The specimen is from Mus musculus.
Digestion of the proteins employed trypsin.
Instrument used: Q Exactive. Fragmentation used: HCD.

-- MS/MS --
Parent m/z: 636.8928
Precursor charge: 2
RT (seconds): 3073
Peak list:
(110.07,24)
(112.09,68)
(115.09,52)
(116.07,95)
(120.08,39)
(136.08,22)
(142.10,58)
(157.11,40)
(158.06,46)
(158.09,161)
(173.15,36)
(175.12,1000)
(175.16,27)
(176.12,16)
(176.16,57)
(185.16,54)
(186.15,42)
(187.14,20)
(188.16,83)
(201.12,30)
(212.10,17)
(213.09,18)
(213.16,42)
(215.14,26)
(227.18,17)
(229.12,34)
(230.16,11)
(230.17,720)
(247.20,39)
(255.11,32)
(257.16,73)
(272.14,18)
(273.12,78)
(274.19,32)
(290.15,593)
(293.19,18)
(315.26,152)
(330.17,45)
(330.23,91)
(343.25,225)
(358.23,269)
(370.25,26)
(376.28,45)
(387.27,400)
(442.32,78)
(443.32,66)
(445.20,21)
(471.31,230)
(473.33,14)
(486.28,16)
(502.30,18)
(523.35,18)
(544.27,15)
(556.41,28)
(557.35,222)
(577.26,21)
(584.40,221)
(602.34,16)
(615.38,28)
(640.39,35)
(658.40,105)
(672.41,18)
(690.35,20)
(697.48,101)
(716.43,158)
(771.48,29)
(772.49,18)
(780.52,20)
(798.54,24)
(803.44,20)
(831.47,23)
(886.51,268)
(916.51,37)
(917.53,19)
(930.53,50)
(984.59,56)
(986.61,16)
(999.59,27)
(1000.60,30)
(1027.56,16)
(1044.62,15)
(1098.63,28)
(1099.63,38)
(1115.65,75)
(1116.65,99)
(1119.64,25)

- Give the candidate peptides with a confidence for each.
  #1 (tmt)-IVDTIDIVR (very strong, 99%)

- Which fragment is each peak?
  [(175.12, "y(1)"), (274.19, "y(2)"), (387.27, "y(3)"), (502.30, "y(4)"), (615.38, "y(5)"), (716.43, "y(6)"), (930.53, "y(8)"), (343.25, "b(1)"), (442.32, "b(2)"), (557.35, "b(3)"), (658.40, "b(4)"), (771.48, "b(5)"), (886.51, "b(6)"), (999.59, "b(7)"), (157.11, "y(1)-H2O"), (158.09, "y(1)-NH3"), (257.16, "y(2)-NH3"), (370.25, "y(3)-NH3"), (640.39, "b(4)-H2O"), (315.26, "a(1)"), (185.16, "int IV-CO"), (187.14, "int TI-CO"), (201.12, "int ID-CO"), (213.16, "int IV"), (215.14, "int TI"), (229.12, "int ID"), (330.17, "int DTI"), (445.20, "int DTID"), (112.09, "imm. R-NH3"), (230.17, "cleaved tag"), (1000.60, "b(7) M+1")]
Another precursor seems to contribute: (tmt)-QLLLTADDR (2+), giving y(2) 290.15, b(2) 471.31, y(5) 577.26, b(3) 584.40, b(4) 697.48, y(8) 916.51, b(7) 984.59, b(8) 1099.63